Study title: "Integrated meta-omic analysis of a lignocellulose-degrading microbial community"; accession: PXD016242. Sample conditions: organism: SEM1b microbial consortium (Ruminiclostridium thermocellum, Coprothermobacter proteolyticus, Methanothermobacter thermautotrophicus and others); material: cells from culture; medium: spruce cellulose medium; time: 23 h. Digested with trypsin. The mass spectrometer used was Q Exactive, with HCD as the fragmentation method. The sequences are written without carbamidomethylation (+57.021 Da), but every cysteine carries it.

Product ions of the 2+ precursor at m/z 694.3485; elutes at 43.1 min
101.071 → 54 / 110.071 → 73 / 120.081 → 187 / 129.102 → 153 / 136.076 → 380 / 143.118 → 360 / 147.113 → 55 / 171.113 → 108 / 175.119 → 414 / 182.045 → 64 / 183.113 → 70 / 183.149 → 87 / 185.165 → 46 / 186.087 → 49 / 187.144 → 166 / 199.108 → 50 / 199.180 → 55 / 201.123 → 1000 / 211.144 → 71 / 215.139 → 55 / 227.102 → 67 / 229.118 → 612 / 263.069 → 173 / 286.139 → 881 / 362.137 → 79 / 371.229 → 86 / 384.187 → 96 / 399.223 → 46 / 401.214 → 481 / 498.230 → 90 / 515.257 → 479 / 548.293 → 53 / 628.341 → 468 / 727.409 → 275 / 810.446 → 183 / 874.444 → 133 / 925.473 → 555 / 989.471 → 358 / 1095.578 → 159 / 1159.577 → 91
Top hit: DLGIDM(ox)VINPER [confident]
Formula: C58H98N16O21S
Precursor error: +0.8 ppm
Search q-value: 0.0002
Protein: Trk system potassium uptake protein TrkA (Cthe_3183, A3DK99)
Taxon: Acetivibrio thermocellus
Neutral mass: 1386.682 Da
Order not shown by the fragments: D1-L2, P10-E11
Ion assignments: 143.118 int LG-CO, 171.113 int LG, 175.119 y1, 199.108 int PE-CO, 201.123 a2, 227.102 int PE, 229.118 b2, 263.069 int DM(ox), 286.139 b3, 362.137 int DM(ox)V, 371.229 a4, 384.187 y3-NH3, 399.223 b4, 401.214 y3, 498.230 y4-NH3, 515.257 y4, 628.341 y5, 727.409 y6, 810.446 y7-CH4SO, 874.444 y7, 925.473 y8-CH4SO, 989.471 y8, 1095.578 y10-CH4SO, 1159.577 y10